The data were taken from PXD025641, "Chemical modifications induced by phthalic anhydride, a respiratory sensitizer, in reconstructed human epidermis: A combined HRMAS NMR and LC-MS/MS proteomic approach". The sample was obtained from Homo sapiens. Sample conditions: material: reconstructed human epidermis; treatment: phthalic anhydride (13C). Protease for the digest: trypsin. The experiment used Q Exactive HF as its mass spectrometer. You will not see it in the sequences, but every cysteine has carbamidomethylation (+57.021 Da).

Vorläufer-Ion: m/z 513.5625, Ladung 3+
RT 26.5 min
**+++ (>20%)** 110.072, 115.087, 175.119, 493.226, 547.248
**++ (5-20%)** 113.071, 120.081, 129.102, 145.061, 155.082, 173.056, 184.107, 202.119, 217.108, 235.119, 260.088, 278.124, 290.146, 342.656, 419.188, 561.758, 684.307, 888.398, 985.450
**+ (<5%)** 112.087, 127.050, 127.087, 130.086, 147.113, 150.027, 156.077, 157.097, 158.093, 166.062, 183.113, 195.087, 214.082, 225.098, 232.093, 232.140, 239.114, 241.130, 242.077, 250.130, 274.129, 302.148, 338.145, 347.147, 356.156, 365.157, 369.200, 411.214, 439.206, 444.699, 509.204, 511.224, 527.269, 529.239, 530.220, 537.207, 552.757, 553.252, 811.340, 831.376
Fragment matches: 175.12 y1, 290.15 y2, 419.19 y3, 547.25 y4, 274.13 y4²⁺, 684.31 y5, 342.66 y5²⁺, 831.38 y6, 888.40 y7, 444.70 y7²⁺, 985.45 y8, 493.23 y8²⁺, 561.76 y9²⁺, 173.06 b2, 260.09 b3, 158.09 y1-NH3, 529.24 y4-H2O, 530.22 y4-NH3, 552.76 y9-H2O²⁺, 242.08 b3-H2O, 537.21 b5-NH3, 145.06 a2, 232.09 a3, 127.09 int. PG-CO, 155.08 int. PG, 235.12 int. HP, 302.15 int. GSR(cit), 439.21 int. GSR(cit)H, 110.07 imm(H), 112.09 imm(R-NH3), 120.08 imm(F)
Match: DGSR(cit)HPGFHQEDR
Reliability: fairly high
Mods: citrullination on R4; Protein: Filaggrin (FLG, P20930); Residues: 1304-1316; Neutral mass: 1537.666 Da; Order not fixed by the main ion series: D1-G2